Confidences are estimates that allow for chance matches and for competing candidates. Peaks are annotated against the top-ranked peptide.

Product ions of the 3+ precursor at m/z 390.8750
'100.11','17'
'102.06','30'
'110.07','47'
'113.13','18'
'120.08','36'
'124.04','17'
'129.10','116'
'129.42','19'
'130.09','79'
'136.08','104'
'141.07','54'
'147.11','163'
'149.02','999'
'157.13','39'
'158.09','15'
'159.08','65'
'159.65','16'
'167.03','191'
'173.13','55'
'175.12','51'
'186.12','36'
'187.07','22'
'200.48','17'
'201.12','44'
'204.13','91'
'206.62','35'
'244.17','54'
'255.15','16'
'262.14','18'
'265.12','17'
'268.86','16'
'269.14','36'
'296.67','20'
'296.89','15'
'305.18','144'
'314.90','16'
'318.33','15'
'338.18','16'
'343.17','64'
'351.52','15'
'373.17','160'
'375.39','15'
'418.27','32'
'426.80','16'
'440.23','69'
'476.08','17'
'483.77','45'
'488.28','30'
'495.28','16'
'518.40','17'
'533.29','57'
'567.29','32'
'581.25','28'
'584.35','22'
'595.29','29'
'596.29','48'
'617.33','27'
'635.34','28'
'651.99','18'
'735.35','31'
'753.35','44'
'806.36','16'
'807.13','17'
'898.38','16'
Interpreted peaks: 147.11 = y1 +K; 204.13 = y2 +G; 305.18 = y3 +T; 418.27 = y4 +I; 533.29 = y5 +D; 187.07 = b2 +GE; 343.17 = b3 +R; 440.23 = b4 +P; 269.14 = b5++ +P; 753.35 = b7 +TD; 129.10 = y1-H2O; 130.09 = y1-NH3; 186.12 = y2-H2O; 201.12 = y4-NH3++; 483.77 = y9-H2O++; 735.35 = b7-H2O; 159.08 = a2; 102.06 = imm. E
Proposed sequence: GERPPTDITGK [99%]
Modifications: none; Calculated mass: 1169.6041 Da; Precursor mass error: -0.8 ppm; Bonds covered: 9 of 10; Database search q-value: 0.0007; Observed mass: 1169.603 Da; Residues the ladder does not order: G1-E2

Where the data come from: Species listed for the study: Homo sapiens and Mycobacterium tuberculosis H37Rv. Experimental condition: material: exhaled breath condensate; extract: total protein, trypsin digest. The digestion used trypsin. MS/MS acquired on Q Exactive HF-X.